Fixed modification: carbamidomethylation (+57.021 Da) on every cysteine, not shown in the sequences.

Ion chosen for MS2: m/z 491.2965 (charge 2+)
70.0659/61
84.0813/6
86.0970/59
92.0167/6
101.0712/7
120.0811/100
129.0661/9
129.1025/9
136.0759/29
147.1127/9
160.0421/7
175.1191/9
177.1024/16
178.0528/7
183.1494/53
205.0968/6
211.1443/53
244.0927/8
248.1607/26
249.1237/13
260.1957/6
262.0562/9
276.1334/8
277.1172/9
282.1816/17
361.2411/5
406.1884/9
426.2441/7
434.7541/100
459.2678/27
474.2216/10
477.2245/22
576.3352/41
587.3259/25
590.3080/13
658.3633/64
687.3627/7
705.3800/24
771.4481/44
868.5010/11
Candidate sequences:
1. LPLAQGVQR | almost certain, 99%
Calculated mass: 980.5767 Da | Precursor error: +1.8 ppm | Intensity explained: 57% | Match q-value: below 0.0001 | Species: Pseudomonas aeruginosa | Neutral mass: 980.578 Da
Ions assigned: imm. P (70.0659) | imm. L/I (86.0970) | imm. Q (101.0712) | y1 (175.1191) | a2 (183.1494) | b2 (211.1443) | int. PLA (282.1816) | y8-NH3++ (426.2441) | y8++ (434.7541) | y4 (459.2678) | y5 (587.3259) | y6 (658.3633) | y7 (771.4481) | y8 (868.5010)

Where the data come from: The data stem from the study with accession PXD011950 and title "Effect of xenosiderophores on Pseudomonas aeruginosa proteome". The material is from Pseudomonas aeruginosa PAO1. Recorded for this sample: strain: PAO1; material: cell lysate; medium: iron-starvation medium. enzyme=trypsin. Spectrometer: Q Exactive.